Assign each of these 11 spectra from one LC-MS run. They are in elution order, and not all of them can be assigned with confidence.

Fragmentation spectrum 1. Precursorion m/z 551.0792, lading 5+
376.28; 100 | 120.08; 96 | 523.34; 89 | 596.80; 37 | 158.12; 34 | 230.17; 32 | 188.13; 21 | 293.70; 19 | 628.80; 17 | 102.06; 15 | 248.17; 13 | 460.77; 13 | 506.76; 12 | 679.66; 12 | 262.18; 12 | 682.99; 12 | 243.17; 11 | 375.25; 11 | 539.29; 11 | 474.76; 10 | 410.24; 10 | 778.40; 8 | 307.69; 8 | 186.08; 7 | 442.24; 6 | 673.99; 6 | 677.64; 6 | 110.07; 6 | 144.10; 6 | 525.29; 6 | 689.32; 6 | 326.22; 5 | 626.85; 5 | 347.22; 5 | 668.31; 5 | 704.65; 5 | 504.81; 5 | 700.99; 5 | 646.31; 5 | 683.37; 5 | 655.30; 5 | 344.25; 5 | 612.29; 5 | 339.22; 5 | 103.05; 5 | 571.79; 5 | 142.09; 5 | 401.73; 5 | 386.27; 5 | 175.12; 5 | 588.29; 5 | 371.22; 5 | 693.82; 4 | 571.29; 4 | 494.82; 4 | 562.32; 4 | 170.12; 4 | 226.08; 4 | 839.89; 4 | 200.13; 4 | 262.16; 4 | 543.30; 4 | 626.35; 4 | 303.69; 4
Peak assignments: {"102.06": "imm E", "110.07": "imm H", "120.08": "imm F", "230.17": "intact tag", "262.18": "y2++", "376.28": "y1+", "386.27": "b1+", "442.24": "b5++", "504.81": "y6++", "506.76": "b6++", "523.34": "y2+", "562.32": "y7++", "571.29": "b7++", "571.79": "b7++ isotope", "626.35": "y8++", "626.85": "y8++ isotope", "628.80": "b8++", "683.37": "y9++"}
Putative peptide: (+229.16)-RHM(+15.99)VNEEDENQDRETVFK(+229.16) as its M+1 isotope
P(correct): 0.95

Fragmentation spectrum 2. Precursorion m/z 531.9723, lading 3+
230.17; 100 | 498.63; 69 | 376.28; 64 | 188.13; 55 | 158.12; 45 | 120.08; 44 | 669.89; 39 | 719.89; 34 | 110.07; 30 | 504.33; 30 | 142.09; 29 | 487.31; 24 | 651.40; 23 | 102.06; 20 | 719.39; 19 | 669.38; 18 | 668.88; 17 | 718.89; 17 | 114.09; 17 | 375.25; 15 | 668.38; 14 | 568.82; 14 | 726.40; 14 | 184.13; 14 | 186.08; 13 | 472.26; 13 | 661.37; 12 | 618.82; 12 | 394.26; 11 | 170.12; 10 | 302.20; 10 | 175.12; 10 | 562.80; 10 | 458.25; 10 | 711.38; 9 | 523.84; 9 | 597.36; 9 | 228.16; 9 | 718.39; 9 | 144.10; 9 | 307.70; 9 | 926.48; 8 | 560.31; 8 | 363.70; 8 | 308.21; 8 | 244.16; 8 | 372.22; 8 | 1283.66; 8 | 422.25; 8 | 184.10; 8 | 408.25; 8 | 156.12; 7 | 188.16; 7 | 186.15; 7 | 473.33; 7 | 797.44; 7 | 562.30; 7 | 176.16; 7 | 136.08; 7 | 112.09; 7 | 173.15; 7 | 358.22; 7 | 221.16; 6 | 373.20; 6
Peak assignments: {"102.06": "imm E", "112.09": "imm R-NH3", "120.08": "imm F", "230.17": "intact tag", "244.16": "y2-NH3++", "307.70": "b2++", "363.70": "b3-NH3++", "372.22": "b3++", "376.28": "y1+", "472.26": "b5++", "487.31": "y2-NH3+", "504.33": "y2+", "568.82": "y7++", "597.36": "b2-NH3+", "651.40": "y3+", "726.40": "b3-NH3+", "797.44": "b4-NH3+", "926.48": "b5-NH3+"}
Putative peptide: (+229.16)-K(+100.02)REAEFQK(+229.16)
P(correct): 0.90

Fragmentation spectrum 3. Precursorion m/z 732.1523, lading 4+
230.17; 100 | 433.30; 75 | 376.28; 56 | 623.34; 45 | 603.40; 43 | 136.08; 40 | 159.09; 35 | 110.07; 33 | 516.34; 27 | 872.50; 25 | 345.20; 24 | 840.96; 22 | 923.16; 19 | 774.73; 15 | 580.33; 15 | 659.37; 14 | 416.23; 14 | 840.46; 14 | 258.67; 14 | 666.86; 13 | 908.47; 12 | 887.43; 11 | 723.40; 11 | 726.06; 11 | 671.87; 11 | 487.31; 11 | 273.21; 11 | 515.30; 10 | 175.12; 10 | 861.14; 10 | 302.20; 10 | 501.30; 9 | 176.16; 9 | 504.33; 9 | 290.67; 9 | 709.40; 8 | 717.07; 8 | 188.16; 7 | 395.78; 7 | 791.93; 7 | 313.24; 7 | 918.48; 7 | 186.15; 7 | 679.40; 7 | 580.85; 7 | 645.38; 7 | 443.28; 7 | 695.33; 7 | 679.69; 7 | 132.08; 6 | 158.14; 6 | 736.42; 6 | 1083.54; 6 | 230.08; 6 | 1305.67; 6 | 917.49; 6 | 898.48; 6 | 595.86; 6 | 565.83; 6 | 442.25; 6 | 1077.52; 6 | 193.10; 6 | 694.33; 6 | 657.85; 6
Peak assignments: {"110.07": "imm H", "159.09": "imm W", "230.17": "intact tag", "345.20": "b1+", "376.28": "y1+", "416.23": "b2+", "487.31": "a3+", "501.30": "b5++", "504.33": "y2+", "515.30": "b3+", "565.83": "b6++", "603.40": "y3+", "623.34": "b7++", "657.85": "b8-H2O++", "666.86": "b8++", "671.87": "y9++", "723.40": "b9++", "774.73": "b16+++", "791.93": "b10++", "840.46": "y12++", "840.96": "y12++ isotope", "872.50": "y6+"}
Putative peptide: (+229.16)-DAVK(+229.16)EEDSLHWQRPGDVQK(+229.16) as its M+1 isotope
P(correct): 0.99

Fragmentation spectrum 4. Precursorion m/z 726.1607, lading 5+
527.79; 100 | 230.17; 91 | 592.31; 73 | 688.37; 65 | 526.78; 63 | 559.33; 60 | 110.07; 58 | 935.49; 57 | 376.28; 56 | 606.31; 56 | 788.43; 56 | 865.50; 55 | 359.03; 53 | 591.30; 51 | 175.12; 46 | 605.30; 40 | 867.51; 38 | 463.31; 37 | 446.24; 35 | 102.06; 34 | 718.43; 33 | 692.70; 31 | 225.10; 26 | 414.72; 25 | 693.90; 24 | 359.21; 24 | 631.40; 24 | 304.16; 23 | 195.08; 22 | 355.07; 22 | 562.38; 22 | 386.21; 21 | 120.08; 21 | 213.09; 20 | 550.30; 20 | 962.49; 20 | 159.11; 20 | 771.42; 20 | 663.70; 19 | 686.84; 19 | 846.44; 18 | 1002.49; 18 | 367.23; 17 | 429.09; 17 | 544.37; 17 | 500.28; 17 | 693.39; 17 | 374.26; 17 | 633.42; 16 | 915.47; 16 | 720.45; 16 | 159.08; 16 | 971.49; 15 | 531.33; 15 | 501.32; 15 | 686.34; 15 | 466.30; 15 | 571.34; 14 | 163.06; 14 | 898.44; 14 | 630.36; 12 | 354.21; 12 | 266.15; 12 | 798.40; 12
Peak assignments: {"102.06": "imm E", "110.07": "imm H", "120.08": "imm F", "175.12": "y1+", "230.17": "intact tag", "266.15": "internal APP", "359.21": "b1+", "386.21": "y7-NH3++", "446.24": "b2+", "501.32": "y4+", "531.33": "a3+", "559.33": "b3+", "630.36": "y5+", "686.34": "y12++", "686.84": "y12++ isotope", "688.37": "b4+", "788.43": "y7+", "846.44": "b6+", "898.44": "y24+++", "915.47": "b7-H2O+", "935.49": "y8+", "1002.49": "b8-H2O+"}
Putative peptide: (+229.16)-ESLETGSSVDAPPRPYHTTPN(+0.98)SHFGTENVLR as its M+1 isotope
P(correct): 0.90

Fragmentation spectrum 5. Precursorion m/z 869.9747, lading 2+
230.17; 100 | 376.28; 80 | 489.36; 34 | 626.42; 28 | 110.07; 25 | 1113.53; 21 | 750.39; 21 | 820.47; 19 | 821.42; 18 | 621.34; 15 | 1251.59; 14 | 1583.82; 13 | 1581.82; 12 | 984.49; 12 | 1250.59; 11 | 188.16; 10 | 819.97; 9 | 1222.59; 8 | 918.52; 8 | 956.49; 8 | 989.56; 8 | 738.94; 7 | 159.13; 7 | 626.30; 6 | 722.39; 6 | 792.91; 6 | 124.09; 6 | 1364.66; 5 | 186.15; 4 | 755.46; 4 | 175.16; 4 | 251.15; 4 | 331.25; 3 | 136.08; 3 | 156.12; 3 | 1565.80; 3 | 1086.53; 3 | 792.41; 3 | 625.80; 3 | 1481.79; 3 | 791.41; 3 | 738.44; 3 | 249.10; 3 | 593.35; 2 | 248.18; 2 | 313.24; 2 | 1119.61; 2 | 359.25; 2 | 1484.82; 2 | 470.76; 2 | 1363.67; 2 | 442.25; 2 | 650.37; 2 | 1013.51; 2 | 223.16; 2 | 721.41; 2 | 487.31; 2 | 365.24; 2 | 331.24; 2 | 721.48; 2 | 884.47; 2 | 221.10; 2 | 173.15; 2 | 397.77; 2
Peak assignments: {"110.07": "imm H", "136.08": "imm Y", "223.16": "internal HI-CO", "230.17": "intact tag", "251.15": "internal HI", "359.25": "y1-NH3+", "365.24": "a1+", "376.28": "y1+", "489.36": "y2+", "593.35": "a2+", "621.34": "b2+", "625.80": "b7++", "626.42": "y3+", "722.39": "a3+", "738.44": "y4-NH3+", "750.39": "b3+", "755.46": "y4+", "821.42": "b4+", "918.52": "y5+", "956.49": "a5+", "984.49": "b5+", "989.56": "y6+", "1113.53": "b6+", "1222.59": "a7+", "1250.59": "b7+", "1251.59": "b7+ isotope", "1363.67": "b8+"}
Putative peptide: (+229.16)-YK(+100.02)EAYEHIK(+229.16)
P(correct): 0.90

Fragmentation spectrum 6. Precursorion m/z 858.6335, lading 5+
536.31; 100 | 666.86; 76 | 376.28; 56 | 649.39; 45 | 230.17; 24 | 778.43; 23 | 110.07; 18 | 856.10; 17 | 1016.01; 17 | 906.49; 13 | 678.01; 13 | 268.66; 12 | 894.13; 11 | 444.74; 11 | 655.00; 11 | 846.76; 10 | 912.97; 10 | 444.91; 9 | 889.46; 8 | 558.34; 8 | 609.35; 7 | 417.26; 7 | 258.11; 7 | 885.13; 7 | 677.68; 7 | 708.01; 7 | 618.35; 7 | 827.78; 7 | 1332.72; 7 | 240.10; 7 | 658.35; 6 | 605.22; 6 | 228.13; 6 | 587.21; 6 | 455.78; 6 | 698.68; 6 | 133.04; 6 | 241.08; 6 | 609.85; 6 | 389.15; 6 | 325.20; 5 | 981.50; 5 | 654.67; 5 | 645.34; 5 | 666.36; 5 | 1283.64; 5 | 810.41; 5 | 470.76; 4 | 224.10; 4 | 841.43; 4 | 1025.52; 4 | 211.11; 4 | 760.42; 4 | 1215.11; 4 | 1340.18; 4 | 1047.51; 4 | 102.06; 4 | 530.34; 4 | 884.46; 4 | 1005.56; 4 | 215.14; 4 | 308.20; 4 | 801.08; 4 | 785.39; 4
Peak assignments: {"102.06": "imm E", "110.07": "imm H", "133.04": "imm C(cam)", "228.13": "internal VQ", "230.17": "intact tag", "240.10": "internal QE-H2O", "258.11": "internal QE", "268.66": "y2++", "308.20": "internal PPL", "325.20": "y3++", "376.28": "y1+", "389.15": "internal PGSM(+15.99)", "444.74": "y5-H2O++", "444.91": "b7+++", "536.31": "y2+", "558.34": "internal PPLHI", "605.22": "internal PGSM(+15.99)SE", "609.35": "b6++", "649.39": "y3+", "654.67": "b12+++", "655.00": "b12+++ isotope", "666.86": "b7++", "708.01": "b13+++", "760.42": "y4-H2O+", "778.43": "y4+", "810.41": "b16+++", "856.10": "b17+++", "889.46": "y5-NH3+", "906.49": "y5+", "912.97": "b11++", "981.50": "b12++", "1005.56": "y6+", "1215.11": "b16++", "1283.64": "b17++", "1332.72": "b7+", "1340.18": "b18++"}
Putative peptide: (+229.16)-RESEK(+229.16)EN(+0.98)YLSEHC(+57.02)PPLHIPGSM(+15.99)SEVQELC(+57.02)K(+229.16) as its M+1 isotope
P(correct): 0.90

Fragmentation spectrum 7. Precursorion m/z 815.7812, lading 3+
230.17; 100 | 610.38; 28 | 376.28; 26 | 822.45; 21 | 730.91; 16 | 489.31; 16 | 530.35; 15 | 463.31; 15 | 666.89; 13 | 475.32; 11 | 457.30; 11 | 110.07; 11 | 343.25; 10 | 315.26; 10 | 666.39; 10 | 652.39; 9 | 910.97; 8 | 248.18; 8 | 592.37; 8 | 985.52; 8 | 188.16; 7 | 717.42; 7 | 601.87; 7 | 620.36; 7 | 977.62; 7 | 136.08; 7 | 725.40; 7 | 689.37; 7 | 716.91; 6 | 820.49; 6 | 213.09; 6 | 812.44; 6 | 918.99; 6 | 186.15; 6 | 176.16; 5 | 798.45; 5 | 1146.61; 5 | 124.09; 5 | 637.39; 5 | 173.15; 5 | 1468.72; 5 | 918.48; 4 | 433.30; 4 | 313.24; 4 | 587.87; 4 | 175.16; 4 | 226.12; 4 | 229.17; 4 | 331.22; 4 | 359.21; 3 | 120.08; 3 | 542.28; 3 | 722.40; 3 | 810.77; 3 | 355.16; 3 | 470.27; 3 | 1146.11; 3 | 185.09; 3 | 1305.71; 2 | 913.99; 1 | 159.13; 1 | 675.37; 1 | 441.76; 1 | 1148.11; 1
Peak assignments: {"120.08": "imm F", "136.08": "imm Y", "185.09": "internal PD-CO", "213.09": "internal PD", "226.12": "internal PQ", "230.17": "intact tag", "315.26": "a1+", "343.25": "b1+", "355.16": "internal PQE", "376.28": "y1+", "457.30": "b2+", "463.31": "y2+", "489.31": "b4++", "592.37": "a3+", "601.87": "b6++", "610.38": "y3+", "620.36": "b3+", "666.39": "b7++", "666.89": "b7++ isotope", "722.40": "b8-NH3++", "725.40": "y4+", "730.91": "b8++", "812.44": "b9++", "822.45": "y5+", "918.48": "b11++", "918.99": "b11++ isotope", "977.62": "b4+", "985.52": "y6+", "1468.72": "y10+"}
Putative peptide: (+229.16)-LNYK(+229.16)PQEEYPDFSK(+229.16)
P(correct): 0.75

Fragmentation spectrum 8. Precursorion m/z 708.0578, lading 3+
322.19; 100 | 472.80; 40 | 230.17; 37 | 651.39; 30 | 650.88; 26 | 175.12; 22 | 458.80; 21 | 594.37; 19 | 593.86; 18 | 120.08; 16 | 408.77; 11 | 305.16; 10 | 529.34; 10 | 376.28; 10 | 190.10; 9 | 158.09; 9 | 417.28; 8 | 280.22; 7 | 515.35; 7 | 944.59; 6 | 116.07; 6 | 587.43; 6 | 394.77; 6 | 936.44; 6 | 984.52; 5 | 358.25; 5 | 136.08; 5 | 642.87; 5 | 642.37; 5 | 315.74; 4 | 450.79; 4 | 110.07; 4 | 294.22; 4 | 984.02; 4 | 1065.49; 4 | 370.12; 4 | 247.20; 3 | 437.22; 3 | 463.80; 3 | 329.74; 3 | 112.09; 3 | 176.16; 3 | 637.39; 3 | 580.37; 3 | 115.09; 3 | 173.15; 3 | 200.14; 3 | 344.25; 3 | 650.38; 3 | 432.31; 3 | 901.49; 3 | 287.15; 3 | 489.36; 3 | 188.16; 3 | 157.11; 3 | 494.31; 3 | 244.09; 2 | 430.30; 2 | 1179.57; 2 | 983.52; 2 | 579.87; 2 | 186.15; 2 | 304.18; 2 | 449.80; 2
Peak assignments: {"112.09": "imm R-NH3", "120.08": "imm F", "157.11": "y1-H2O+", "158.09": "y1-NH3+", "175.12": "y1+", "230.17": "intact tag", "244.09": "internal EN", "294.22": "b1++", "304.18": "y2-H2O+", "305.16": "y2-NH3+", "322.19": "y2+", "329.74": "b2++", "358.25": "b3++", "408.77": "b4++", "437.22": "y3+", "463.80": "b5-H2O++", "472.80": "b5++", "529.34": "b6++", "587.43": "b1+", "593.86": "b7++", "594.37": "b7++ isotope", "642.37": "b8-NH3++", "642.87": "b8-NH3++ isotope", "650.88": "b8++", "651.39": "b8++ isotope", "936.44": "y7+", "944.59": "b5+", "1065.49": "y8+"}
Putative peptide: (+229.16)-K(+229.16)AGTQIENIE(+14.02)EDFR
P(correct): 0.45
Competing matches: (+229.16)-K(+229.16)AGTQIENIEE(+14.02)DFR - 0.45
These differ only in where the modification sits.

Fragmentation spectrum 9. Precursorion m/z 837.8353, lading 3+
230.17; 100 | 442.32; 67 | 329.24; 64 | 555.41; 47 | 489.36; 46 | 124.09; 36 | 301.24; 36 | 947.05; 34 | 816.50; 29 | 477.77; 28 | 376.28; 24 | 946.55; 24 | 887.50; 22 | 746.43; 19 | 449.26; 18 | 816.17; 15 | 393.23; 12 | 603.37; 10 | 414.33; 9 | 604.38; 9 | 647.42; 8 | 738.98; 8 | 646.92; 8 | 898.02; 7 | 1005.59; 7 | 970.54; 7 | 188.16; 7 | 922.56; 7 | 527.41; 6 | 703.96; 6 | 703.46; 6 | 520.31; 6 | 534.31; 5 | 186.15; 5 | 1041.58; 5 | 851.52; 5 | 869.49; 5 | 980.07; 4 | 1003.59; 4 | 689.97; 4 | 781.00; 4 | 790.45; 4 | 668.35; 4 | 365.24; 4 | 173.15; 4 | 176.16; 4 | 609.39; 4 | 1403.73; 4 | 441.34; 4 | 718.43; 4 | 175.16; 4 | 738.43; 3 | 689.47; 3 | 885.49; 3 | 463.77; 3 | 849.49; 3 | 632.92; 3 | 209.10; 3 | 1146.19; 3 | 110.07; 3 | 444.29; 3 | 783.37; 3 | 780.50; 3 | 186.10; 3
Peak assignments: {"230.17": "intact tag", "301.24": "a1+", "329.24": "b1+", "376.28": "y1+", "414.33": "a2+", "442.32": "b2+", "489.36": "y2+", "527.41": "a3+", "555.41": "b3+", "604.38": "y3+", "609.39": "internal PPGK(+229.16)", "646.92": "b8++", "647.42": "b8++ isotope", "703.46": "b9++", "703.96": "b9++ isotope", "738.43": "internal PPGK(+229.16)E", "738.98": "b10++", "790.45": "y5+", "816.17": "parent-CH4SO+++", "816.50": "parent-CH4SO+++ isotope", "851.52": "internal PPGK(+229.16)EL", "869.49": "y6-H2O+", "887.50": "y6+", "970.54": "y7-CH4SO+", "1041.58": "y8-CH4SO+"}
Putative peptide: (+229.16)-VILPPGK(+229.16)ELAM(+15.99)PGEDLK(+229.16) as its M+1 isotope
P(correct): 0.98

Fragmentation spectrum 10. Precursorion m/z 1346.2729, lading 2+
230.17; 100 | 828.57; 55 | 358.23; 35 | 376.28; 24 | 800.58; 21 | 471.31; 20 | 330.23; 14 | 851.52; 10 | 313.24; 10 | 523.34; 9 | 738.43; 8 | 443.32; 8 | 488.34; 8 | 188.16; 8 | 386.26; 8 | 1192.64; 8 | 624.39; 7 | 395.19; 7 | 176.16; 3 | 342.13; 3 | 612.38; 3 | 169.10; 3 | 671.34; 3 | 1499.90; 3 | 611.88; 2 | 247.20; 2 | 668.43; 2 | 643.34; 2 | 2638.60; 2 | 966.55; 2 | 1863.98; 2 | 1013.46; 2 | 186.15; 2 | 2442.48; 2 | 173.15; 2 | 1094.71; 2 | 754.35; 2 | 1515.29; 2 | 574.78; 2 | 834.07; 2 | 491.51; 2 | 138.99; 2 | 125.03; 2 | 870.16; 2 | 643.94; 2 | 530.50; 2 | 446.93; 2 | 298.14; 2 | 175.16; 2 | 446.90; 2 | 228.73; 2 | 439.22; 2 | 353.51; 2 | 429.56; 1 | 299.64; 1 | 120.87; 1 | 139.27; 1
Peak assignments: {"169.10": "internal PA", "230.17": "intact tag", "298.14": "internal PAE", "330.23": "a1+", "342.13": "internal PED", "358.23": "b1+", "376.28": "y1+", "395.19": "internal PPAE", "443.32": "a2+", "471.31": "b2+", "523.34": "y2+", "624.39": "y3+", "668.43": "b8++", "671.34": "internal PPAELY", "738.43": "y4+", "800.58": "a3+", "828.57": "b3+", "851.52": "y5+", "966.55": "y6+", "1192.64": "y8+"}
Putative peptide: (+229.16)-QLK(+229.16)PPAELYPEDINTFK(+229.16) as its M+1 isotope
P(correct): 0.99

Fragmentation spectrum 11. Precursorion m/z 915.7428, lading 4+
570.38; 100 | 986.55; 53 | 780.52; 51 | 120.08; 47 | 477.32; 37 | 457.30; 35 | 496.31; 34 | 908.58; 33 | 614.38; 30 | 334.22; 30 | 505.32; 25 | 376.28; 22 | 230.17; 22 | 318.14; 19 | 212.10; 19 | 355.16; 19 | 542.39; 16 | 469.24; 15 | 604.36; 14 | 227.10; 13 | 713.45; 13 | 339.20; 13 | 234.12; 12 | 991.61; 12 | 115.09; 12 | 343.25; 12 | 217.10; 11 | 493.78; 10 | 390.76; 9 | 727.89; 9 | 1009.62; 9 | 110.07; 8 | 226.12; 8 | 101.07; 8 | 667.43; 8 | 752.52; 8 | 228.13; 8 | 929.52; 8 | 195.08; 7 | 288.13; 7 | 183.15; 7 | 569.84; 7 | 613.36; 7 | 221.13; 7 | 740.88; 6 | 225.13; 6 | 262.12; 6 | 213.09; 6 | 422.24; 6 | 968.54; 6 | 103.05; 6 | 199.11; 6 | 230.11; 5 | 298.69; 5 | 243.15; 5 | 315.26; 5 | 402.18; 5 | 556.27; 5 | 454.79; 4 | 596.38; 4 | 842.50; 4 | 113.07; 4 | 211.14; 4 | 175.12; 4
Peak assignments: {"101.07": "imm Q", "110.07": "imm H", "120.08": "imm F", "183.15": "internal LP-CO", "199.11": "internal PE-CO", "211.14": "internal LP", "212.10": "internal QT-H2O", "227.10": "internal PE", "228.13": "internal NL", "230.11": "internal QT", "230.17": "intact tag", "298.69": "y3-H2O++", "315.26": "a1+", "339.20": "internal PIQ", "343.25": "b1+", "355.16": "internal PEQ", "376.28": "y1+", "457.30": "b2+", "477.32": "y2+", "493.78": "y7++", "542.39": "a3+", "570.38": "b3+", "596.38": "y3-H2O+", "614.38": "y3+", "667.43": "b4+", "713.45": "y4+", "752.52": "a5+", "780.52": "b5+", "842.50": "y5+", "908.58": "b6+", "929.52": "y6+", "968.54": "y7-H2O+", "986.55": "y7+", "991.61": "b7-H2O+", "1009.62": "b7+"}
Putative peptide: (+229.16)-INLPIQTFSALN(+0.98)FRETSPEQRGSEVHTK(+229.16) as its M+1 isotope
P(correct): 0.60
Competing matches: (+229.16)-INLPIQTFSALNFRETSPEQ(+0.98)RGSEVHTK(+229.16) as its M+1 isotope - 0.15; (+229.16)-INLPIQTFSALNFRETSPEQRGSEVHTK(+229.16) as its M+2 isotope - 0.10
Deamidation and a 13C precursor both add about 1 Da.

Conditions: Organism of origin: Mus musculus. Proteins were proteolysed with trypsin. These are HCD spectra acquired on Q Exactive.